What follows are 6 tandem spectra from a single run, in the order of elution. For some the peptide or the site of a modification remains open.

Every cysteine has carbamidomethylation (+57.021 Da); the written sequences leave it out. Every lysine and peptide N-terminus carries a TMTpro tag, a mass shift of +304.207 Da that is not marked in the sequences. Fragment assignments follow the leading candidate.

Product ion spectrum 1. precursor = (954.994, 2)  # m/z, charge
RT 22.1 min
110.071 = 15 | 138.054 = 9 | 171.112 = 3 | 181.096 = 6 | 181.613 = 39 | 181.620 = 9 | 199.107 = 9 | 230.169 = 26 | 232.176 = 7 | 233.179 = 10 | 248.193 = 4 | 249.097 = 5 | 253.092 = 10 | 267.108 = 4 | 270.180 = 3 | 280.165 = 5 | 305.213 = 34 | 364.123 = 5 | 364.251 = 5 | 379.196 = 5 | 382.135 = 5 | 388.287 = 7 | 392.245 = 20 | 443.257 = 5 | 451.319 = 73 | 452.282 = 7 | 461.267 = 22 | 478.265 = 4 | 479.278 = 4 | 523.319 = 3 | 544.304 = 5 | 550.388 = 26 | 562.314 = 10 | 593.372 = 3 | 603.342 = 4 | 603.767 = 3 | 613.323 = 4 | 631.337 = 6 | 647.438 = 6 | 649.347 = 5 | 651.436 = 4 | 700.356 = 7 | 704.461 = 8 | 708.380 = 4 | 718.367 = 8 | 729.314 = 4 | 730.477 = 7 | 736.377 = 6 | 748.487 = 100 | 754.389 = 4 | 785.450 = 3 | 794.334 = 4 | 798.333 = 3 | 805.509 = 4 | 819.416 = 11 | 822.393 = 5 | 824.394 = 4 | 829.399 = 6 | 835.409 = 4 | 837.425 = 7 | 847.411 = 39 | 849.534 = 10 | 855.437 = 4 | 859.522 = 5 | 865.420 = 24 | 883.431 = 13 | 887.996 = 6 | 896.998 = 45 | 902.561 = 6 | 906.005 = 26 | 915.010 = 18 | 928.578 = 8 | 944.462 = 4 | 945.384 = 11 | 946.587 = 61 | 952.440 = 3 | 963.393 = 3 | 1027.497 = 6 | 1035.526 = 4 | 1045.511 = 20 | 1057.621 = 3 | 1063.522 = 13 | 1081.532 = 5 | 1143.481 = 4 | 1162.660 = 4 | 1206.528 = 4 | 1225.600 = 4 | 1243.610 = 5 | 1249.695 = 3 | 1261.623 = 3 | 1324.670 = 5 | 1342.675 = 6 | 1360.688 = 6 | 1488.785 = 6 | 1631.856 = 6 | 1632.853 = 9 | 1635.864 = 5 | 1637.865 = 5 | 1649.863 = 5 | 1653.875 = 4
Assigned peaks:
y1 +K	451.319
y2 +V	550.388
y3 +T	651.436
y4 +P	748.487
y5 +T	849.534
y6 +P	946.587
y8 +SE	1162.660
y9 +S	1249.695
b1 +S	392.245
b2 +S	479.278
b6	963.393
y4-H2O	730.477
y6-H2O	928.578
y7-H2O	1057.621
b2-H2O	461.267
b3-H3PO4	562.314
b4-H3PO4	649.347
b4-H2O	729.314
b5-H3PO4	736.377
b6-H3PO4	865.420
b6-H2O	945.384
b8-H3PO4	1063.522
b8-H2O	1143.481
b10-H3PO4	1261.623
b11-H3PO4	1360.688
a1	364.251
prec-H3PO4^2+	906.005
int. PT-CO	171.112
int. PT-H2O	181.096
int. PT	199.107
intact tag	305.213
Possible sequences:
  SST[+79.9663]SSEPTPTVK, leaning
  SS[+79.9663]TSSEPTPTVK, doubtful
  SSTS[+79.9663]SEPTPTVK, doubtful

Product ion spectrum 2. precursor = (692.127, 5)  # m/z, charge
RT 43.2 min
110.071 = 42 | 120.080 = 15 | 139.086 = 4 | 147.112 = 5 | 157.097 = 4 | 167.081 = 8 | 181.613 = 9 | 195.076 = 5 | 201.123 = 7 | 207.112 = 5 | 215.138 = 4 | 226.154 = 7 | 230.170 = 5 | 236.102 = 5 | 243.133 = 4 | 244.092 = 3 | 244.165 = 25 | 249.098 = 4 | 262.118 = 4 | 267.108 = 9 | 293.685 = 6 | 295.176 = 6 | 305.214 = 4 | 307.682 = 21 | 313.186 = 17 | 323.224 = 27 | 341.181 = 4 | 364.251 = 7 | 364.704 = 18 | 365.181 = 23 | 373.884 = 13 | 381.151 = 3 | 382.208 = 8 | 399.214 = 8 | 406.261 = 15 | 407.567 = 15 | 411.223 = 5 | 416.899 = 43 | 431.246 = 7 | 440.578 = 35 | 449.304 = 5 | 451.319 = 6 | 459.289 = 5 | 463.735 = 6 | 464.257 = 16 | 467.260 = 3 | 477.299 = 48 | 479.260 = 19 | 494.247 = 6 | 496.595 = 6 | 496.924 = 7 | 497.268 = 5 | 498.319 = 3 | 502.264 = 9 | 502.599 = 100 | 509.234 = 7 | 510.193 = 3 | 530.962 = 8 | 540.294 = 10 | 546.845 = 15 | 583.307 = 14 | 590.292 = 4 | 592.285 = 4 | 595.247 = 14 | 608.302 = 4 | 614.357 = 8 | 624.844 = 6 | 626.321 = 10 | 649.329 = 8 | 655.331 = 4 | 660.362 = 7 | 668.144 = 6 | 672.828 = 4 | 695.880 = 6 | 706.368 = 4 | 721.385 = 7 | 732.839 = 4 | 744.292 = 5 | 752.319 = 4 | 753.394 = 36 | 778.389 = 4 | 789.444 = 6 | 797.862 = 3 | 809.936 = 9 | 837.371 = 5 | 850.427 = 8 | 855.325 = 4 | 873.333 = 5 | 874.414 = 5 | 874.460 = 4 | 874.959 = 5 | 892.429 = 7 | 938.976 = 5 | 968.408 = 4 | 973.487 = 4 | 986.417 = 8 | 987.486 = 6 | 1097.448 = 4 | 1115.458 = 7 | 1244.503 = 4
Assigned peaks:
y1 +K	451.319
b1 +T	406.261
b2 +A	477.299
b3 +H	614.357
b3^2+	307.682
b4^2+ +N	364.704
y12-H2O^2+	850.427
b2-H2O	459.289
b5-H3PO4^2+	399.214
b6-H3PO4^2+	463.735
b9-H3PO4^2+	592.285
a2	449.304
int. NEH	381.151
int. EHEL	509.234
int. NEHE	510.193
imm H	110.071
imm F	120.080
intact tag	305.214
Possible sequences:
  TAHNS[+79.9663]EAADLEESFNEHELEPSSPK, fairly confident

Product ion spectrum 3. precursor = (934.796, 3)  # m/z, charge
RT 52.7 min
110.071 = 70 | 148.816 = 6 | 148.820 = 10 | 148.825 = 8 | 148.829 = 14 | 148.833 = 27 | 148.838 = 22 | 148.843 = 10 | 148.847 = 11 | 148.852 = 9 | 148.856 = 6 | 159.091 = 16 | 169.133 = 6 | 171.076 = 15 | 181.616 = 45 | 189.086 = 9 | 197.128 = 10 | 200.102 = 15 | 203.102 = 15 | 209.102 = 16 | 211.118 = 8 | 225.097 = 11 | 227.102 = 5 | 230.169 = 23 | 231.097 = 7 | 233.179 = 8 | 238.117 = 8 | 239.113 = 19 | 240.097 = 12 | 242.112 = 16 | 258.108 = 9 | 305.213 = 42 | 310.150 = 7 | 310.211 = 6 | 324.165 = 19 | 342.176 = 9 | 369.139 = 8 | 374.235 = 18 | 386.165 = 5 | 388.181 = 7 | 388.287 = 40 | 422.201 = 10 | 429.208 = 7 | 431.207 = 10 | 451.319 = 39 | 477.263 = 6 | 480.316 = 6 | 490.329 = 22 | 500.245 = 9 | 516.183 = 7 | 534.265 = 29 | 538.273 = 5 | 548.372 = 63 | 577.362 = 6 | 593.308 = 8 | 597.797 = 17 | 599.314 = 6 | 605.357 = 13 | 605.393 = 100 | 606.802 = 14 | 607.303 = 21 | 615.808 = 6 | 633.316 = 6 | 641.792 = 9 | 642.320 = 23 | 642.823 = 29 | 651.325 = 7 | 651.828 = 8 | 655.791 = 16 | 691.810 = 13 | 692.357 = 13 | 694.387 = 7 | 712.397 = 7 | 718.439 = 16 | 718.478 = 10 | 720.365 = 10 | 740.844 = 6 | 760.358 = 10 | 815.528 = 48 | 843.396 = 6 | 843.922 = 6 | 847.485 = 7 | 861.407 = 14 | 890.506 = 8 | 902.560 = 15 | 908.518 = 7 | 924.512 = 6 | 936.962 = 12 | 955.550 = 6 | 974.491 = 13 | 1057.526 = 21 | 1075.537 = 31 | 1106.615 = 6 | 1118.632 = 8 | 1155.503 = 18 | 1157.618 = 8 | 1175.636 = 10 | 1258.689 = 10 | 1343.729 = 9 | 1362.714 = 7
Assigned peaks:
y1 +K	451.319
y2 +P	548.372
y3 +G	605.393
y4 +I	718.478
y5 +P	815.528
y6 +S	902.560
y8 +SE	1118.632
b8^2+	655.791
b10^2+ +AV	740.844
y10-CH4SO	1258.689
b2-H3PO4	534.265
b4-H3PO4	760.358
b5-H3PO4	861.407
b6-H3PO4	974.491
b7-H3PO4	1075.537
b7-H2O	1155.503
b8-H3PO4^2+	606.802
b9-H3PO4^2+	642.320
b11-H3PO4^2+	720.365
int. THA	310.150
imm H	110.071
intact tag	305.213
b9-H3PO4^2+ isotope	642.823
Possible sequences:
  S[+79.9663]CPETLTHAVGM[+15.9949]SESPIGPK, confident

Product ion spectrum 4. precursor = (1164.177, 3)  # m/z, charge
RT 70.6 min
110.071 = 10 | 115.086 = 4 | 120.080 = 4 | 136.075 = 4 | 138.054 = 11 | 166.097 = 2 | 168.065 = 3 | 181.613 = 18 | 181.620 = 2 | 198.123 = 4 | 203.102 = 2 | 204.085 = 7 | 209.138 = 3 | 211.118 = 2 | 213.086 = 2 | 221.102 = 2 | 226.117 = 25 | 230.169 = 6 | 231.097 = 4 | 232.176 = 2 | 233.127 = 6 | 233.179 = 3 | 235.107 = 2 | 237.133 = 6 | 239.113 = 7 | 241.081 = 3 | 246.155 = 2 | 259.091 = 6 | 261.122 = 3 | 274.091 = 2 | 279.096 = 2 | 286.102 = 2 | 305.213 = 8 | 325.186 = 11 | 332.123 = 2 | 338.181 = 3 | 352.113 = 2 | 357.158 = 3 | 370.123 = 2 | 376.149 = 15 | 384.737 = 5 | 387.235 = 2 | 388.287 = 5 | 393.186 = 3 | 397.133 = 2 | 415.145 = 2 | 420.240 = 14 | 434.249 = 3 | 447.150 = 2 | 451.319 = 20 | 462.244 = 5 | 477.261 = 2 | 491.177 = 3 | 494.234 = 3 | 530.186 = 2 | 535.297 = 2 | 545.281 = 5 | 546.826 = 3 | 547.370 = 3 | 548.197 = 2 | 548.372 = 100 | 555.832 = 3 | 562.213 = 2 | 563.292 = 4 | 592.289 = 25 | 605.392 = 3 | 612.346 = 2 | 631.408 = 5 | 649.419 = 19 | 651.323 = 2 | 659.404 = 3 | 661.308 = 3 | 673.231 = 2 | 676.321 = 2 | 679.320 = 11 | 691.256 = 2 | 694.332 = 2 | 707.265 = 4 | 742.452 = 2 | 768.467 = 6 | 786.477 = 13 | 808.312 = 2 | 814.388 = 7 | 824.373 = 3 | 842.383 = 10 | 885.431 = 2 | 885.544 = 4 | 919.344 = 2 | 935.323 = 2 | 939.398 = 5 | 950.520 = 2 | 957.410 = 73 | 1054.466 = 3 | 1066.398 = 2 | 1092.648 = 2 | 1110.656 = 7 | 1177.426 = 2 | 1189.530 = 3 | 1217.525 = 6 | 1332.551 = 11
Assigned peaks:
y1 +K	451.319
y2 +P	548.372
y3 +T	649.419
y4 +H	786.477
y5 +V	885.544
y7 +PQ	1110.656
y7^2+	555.832
b1 +D	420.240
b2 +G	477.261
b3 +D	592.289
b4 +S	679.320
b5 +Y	842.383
b6 +D	957.410
b7 +P	1054.466
b8 +Y	1217.525
b9 +D	1332.551
y3-H2O	631.408
y4-H2O	768.467
y4-H2O^2+	384.737
y7-H2O	1092.648
y7-H2O^2+	546.826
y8-H2O^2+	612.346
b4-H2O	661.308
b5-H2O	824.373
b6-H2O	939.398
a4	651.323
a5	814.388
a8	1189.530
int. PQ-CO	198.123
int. TE-CO	203.102
int. VH-CO	209.138
int. HT-CO	211.118
int. DP	213.086
int. HT-H2O	221.102
int. PQ	226.117
int. TE	231.097
int. PY-CO	233.127
int. VH	237.133
int. HT	239.113
int. EE-H2O	241.081
int. EE	259.091
int. PY	261.122
int. YD	279.096
int. PQV	325.186
int. VHT	338.181
int. MPQ	357.158
int. YDP	376.149
int. PQVH	462.244
int. DPYD	491.177
int. PQVHT	563.292
imm H	110.071
imm F	120.080
imm Y	136.075
intact tag	305.213
Possible sequences:
  DGDSYDPYDFS[+79.9663]DTEEEMPQVHTPK, tentative
  DGDSYDPYDFSDT[+79.9663]EEEMPQVHTPK, doubtful

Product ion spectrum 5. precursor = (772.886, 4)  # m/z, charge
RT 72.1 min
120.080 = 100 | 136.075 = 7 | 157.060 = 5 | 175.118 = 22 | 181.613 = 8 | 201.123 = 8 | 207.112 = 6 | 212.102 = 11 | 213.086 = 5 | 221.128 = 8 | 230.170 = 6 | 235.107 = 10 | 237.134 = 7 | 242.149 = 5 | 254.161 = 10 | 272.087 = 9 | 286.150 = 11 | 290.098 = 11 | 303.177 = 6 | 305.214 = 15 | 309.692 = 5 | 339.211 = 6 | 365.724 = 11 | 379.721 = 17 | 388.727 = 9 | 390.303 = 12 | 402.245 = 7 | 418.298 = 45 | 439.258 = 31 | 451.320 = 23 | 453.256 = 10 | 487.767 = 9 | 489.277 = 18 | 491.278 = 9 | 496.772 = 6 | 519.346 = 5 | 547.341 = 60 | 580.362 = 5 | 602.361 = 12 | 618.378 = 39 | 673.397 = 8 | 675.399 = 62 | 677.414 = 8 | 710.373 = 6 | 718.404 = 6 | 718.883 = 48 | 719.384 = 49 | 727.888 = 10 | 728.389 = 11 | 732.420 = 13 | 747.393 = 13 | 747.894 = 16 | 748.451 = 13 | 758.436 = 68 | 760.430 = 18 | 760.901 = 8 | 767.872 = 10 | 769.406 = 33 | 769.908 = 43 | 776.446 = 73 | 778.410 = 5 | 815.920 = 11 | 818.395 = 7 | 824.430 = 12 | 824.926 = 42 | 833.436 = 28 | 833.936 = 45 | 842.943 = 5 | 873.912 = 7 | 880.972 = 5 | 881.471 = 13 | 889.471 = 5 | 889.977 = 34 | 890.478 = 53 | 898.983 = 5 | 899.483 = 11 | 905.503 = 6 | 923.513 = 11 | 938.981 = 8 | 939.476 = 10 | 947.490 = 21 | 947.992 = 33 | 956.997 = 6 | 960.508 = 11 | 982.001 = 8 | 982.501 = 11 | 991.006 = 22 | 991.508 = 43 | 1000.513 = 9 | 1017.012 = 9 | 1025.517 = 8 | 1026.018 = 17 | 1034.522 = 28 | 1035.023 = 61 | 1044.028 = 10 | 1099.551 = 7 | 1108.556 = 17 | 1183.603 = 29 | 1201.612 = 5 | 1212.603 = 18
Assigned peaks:
y1 +R	175.118
y2 +Q	303.177
y3 +V	402.245
y4 +S	489.277
y5 +L	602.361
y6 +A	673.397
y7 +S	760.430
y8 +E	889.471
y9 +A	960.508
y14^2+	767.872
y15^2+ +T	818.395
b1 +I	418.298
b2 +E	547.341
b3 +A	618.378
b4 +G	675.399
b5 +T	776.446
b6 +F	923.513
b9 +SSD	1212.603
y2-NH3	286.150
y12-H3PO4	1183.603
y14-H3PO4^2+	718.883
y15-H3PO4^2+	769.406
y16-H3PO4^2+	833.436
y16-NH3^2+	873.912
y17-H3PO4^2+	889.977
y18-H3PO4^2+	947.490
y19-H3PO4^2+	991.006
y20-H3PO4^2+	1034.522
b5-H2O	758.436
b6-H2O	905.503
a1	390.303
a2	519.346
a5	748.451
int. LS	201.123
int. FS-CO	207.112
int. FS	235.107
int. LQ	242.149
int. PR	254.161
int. SSD-H2O	272.087
int. SSD	290.098
imm F	120.080
intact tag	305.214
y14-H3PO4^2+ isotope	719.384
y15-H3PO4^2+ isotope	769.908
y16-H3PO4^2+ isotope	833.936
y17-H3PO4^2+ isotope	890.478
y18-H3PO4^2+ isotope	947.992
y19-H3PO4^2+ isotope	991.508
y20-H3PO4^2+ isotope	1035.023
Possible sequences:
  IEAGTFSSDLQTPRPGS[+79.9663]AESALSVQR, fairly confident
  IEAGTFSSDLQT[+79.9663]PRPGSAESALSVQR, doubtful

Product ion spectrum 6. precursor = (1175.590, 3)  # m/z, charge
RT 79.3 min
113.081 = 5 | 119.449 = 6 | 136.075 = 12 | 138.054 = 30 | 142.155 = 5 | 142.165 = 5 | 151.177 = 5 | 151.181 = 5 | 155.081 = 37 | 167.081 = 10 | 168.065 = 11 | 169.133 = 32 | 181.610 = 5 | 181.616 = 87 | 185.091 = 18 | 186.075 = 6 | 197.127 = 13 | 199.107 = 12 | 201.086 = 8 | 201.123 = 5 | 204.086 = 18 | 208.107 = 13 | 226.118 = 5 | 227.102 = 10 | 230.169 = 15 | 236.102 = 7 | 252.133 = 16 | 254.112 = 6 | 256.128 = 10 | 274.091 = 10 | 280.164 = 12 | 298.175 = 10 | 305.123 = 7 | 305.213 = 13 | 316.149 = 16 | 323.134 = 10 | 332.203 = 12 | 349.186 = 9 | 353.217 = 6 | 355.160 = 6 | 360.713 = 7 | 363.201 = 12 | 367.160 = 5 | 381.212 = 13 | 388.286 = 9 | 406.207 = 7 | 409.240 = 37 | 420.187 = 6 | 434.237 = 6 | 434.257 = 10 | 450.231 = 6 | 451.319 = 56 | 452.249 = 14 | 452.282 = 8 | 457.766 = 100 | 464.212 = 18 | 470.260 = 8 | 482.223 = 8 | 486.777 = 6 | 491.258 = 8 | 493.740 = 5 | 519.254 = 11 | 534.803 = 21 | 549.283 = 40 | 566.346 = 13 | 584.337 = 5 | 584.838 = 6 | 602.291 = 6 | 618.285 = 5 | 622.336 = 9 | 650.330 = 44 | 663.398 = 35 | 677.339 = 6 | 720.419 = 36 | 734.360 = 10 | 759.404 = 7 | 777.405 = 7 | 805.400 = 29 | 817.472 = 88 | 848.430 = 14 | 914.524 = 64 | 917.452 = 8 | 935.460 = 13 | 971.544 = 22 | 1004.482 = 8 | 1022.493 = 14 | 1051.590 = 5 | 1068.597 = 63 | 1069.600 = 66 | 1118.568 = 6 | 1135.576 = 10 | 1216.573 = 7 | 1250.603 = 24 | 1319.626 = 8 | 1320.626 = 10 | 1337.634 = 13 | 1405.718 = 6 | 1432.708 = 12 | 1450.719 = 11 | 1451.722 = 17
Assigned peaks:
y1 +K	451.319
y2 +D	566.346
y3 +P	663.398
y3^2+	332.203
y4 +G	720.419
y4^2+	360.713
y5 +P	817.472
y5^2+	409.240
y6 +P	914.524
y6^2+	457.766
y7 +G	971.544
y8 +P	1068.597
y8^2+	534.803
y9^2+ +V	584.337
b1 +E	434.257
b2 +D	549.283
b3 +T	650.330
b5 +PT	848.430
b6 +S	935.460
b7 +S	1022.493
b8 +L	1135.576
b9 +D	1250.603
b10 +S	1337.634
b11 +L	1450.719
b6-H2O	917.452
b7-H2O	1004.482
b10-H2O	1319.626
b11-H2O	1432.708
a3	622.336
int. PG	155.081
int. PS-H2O	167.081
int. PV-CO	169.133
int. PS	185.091
int. PV	197.127
int. TP	199.107
int. SL	201.123
int. PGP	252.133
int. PVT-H2O	280.164
int. PVT	298.175
int. SLD	316.149
int. PGPP	349.186
int. PGPD	367.160
int. PSPV	381.212
int. PGPPG	406.207
int. PPGPD	464.212
int. PVTTA	470.260
intact tag	305.213
y9^2+ isotope	584.838
y8 isotope	1069.600
b10-H2O isotope	1320.626
b11 isotope	1451.722
Possible sequences:
  EDTPTSSLDSLSS[+79.9663]PSPVTTAVPGPPGPDK, tentative
  EDTPTSSLDSLSSPS[+79.9663]PVTTAVPGPPGPDK, doubtful
  EDTPTSSLDSLSSPSPVTT[+79.9663]AVPGPPGPDK, doubtful
  EDTPTSSLDSLSSPSPVT[+79.9663]TAVPGPPGPDK, doubtful

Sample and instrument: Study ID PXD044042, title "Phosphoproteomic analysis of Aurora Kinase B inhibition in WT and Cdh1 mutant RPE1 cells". Organism of origin: Homo sapiens. The study asks how inhibition of Aurora kinase B with barasertib changes protein phosphorylation in wild-type and Cdh1 mutant RPE1 cells. Conditions were multiplexed with TMT16 labelling, and phosphopeptides were enriched and analysed; both runs hold the pooled labelled mix. Recorded for this sample: strain: RPE1; material: cells; tmt mix: wild type and Cdh1 mutant, barasertib and untreated. Protein cleavage by trypsin. Instrument used: Orbitrap Eclipse. Fragmentation used: HCD.